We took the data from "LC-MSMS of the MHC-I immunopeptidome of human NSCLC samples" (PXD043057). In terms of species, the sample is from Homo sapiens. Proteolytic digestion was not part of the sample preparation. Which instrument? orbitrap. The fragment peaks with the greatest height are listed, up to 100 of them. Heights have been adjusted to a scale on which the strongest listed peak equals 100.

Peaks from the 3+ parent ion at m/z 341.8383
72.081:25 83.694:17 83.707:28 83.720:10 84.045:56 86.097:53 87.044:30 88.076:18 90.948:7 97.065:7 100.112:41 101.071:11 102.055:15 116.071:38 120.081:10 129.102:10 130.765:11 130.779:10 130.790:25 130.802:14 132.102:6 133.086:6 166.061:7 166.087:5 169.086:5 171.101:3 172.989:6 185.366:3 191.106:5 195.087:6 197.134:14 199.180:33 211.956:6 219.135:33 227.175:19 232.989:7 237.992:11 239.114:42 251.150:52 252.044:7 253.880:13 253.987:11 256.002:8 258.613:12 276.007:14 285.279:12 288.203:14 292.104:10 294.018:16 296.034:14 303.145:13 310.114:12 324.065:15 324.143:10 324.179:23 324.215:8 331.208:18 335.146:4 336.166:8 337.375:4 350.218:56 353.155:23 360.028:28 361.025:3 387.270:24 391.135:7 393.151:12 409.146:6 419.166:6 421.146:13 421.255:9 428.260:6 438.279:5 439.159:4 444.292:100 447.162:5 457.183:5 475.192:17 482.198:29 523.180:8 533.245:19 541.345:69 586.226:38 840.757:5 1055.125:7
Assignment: LHVAQGDHF
Match confidence: secure
PTMs: none
Elemental formula: C46H66N14O13
Precursor error: -0.3 ppm
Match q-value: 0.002
Protein: Thioredoxin domain-containing protein 5 (TXNDC5, Q8NBS9)
Protein positions: 201-209
Neutral mass: 1022.493 Da
Stretches of unproven order: L1-H2, G6-D7
Assignments: [(72.081, "V immonium"), (84.045, "Q-17 immonium"), (86.097, "L/I immonium"), (101.071, "Q immonium"), (120.081, "F immonium"), (166.087, "y1"), (251.150, "b2"), (303.145, "y2"), (310.114, "internal GDH"), (336.166, "precursor-17^3"), (350.218, "b3"), (421.255, "b4"), (457.183, "y4-18"), (475.192, "y4"), (586.226, "y5-17")]
Probably mixed in: THNEPGVRL [z=3] - y1 132.102, b2 239.114, y2 288.203, b3 353.155, y3 387.270, y4 444.292, b4 482.198, y5 541.345